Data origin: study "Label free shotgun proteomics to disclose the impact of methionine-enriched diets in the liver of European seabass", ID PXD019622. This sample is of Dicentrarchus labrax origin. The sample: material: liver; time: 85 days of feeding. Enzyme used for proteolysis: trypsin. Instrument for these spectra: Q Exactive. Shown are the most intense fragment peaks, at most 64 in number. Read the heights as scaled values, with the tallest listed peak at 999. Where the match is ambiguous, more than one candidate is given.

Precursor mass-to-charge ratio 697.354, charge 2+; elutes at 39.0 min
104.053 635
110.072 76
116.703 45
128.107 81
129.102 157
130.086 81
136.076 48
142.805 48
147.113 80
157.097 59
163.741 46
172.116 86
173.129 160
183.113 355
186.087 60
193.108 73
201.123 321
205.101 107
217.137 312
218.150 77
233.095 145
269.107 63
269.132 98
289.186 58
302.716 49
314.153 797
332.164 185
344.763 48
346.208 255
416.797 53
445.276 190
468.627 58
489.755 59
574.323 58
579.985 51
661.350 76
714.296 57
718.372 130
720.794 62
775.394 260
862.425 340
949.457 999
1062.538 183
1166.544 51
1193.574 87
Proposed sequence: VTMISSGGSEVGAAK, 99%
Elemental formula: C57H100N16O22S
Calculated mass: 1392.6919 Da
Cleavages seen: 13 of 14
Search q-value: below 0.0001
Peak identities: {"104.053": "immonium M", "129.102": "y1-H2O", "130.086": "y1-NH3", "147.113": "y1", "157.097": "int VG", "173.129": "a2", "183.113": "b2-H2O", "201.123": "b2", "205.101": "int TM-CO", "218.150": "y2", "233.095": "int TM", "289.186": "y3", "314.153": "b3-H2O", "332.164": "b3", "346.208": "y4", "445.276": "y5", "574.323": "y6", "661.350": "y7", "718.372": "y8", "775.394": "y9", "862.425": "y10", "949.457": "y11", "1062.538": "y12", "1193.574": "y13"}